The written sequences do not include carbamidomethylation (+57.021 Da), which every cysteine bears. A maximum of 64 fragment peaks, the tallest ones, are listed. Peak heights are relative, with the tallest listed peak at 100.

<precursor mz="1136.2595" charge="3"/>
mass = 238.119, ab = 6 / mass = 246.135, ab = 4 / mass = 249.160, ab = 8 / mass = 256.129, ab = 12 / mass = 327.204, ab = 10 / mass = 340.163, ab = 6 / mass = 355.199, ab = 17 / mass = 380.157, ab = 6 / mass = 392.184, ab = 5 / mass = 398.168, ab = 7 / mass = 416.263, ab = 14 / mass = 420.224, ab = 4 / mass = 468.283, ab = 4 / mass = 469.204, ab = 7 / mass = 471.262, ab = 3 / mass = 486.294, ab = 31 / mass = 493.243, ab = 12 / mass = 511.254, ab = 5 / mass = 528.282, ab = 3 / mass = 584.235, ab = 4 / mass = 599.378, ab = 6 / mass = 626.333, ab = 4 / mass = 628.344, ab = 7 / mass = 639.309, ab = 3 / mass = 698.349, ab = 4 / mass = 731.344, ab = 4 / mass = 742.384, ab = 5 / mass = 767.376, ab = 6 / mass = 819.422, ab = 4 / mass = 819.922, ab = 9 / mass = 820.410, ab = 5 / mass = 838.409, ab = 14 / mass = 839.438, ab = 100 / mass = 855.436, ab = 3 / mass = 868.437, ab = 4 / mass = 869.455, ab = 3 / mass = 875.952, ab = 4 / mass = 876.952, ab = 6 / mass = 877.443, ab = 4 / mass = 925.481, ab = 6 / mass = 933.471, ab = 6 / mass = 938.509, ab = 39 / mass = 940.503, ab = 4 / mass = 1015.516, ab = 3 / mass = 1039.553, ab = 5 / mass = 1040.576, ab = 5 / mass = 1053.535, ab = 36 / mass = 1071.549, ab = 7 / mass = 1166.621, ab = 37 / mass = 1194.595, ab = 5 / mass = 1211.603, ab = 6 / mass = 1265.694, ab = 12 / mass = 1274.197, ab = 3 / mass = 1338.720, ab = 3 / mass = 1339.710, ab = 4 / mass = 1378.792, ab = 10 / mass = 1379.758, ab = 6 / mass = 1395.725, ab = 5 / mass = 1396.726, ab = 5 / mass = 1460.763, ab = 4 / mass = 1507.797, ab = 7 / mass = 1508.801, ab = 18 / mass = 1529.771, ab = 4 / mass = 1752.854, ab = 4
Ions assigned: 416.263 y3; 628.344 y5; 742.384 y6; 839.438 y7; 420.224 y7(2+); 938.509 y8; 1053.535 y9; 1166.621 y10; 1265.694 y11; 1378.792 y12; 1507.797 y13; 1274.197 y23(2+); 1338.720 y24(2+); 392.184 b3; 731.344 b6; 1071.549 b19(2+); 249.160 a2; 340.163 internal-PNQ; 469.204 internal-PNQE
Candidates, best first:
1. LYDPNQETLNALRGSNIELVLDVPNPDLQR (very likely, 90%)
Modified residues: none
Calculated mass: 3405.7528 Da
Intensity explained: 52%
Backbone bonds with an ion: 13 of 29
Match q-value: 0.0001

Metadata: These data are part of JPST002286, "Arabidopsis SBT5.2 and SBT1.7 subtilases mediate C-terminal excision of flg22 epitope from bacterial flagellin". Recorded for this sample: organism: Arabidopsis thaliana; strain: Columbia; material: submerged culture medium; genotype: wild type; medium: B5 liquid medium with 1% sucrose; extract: Lys-C/trypsin digest. Proteins were cut into peptides with trypsin. Spectra were acquired by HCD fragmentation; the instrument was Q Exactive.